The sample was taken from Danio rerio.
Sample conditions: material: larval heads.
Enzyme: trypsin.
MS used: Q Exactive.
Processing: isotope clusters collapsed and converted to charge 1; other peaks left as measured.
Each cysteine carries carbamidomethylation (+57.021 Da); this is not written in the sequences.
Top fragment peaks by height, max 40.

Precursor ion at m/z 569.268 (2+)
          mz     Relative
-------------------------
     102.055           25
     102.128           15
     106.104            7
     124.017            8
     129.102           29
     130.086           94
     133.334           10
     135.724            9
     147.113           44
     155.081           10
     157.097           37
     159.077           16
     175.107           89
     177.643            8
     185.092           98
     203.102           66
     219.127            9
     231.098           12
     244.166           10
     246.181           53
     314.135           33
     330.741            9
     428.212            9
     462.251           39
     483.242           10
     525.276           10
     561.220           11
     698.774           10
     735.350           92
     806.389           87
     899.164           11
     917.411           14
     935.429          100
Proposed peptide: TTEAGSETDVK, firm, 99%
Modified residues: none; Observed mass: 1136.521 Da; Order taken from the database: G5-E7, T8-D9
Explained peaks: 935.43 [y9], 185.09 [b2-H2O], 130.09 [y1-NH3], 735.35 [y7], 175.11 [a2], 806.39 [y8], 203.10 [b2], 246.18 [y2], 147.11 [y1], 462.25 [y4], 314.14 [b3-H2O], 129.10 [y1-H2O], 102.06 [imm(E)], 917.41 [y9-H2O], 231.10 [int(TE)]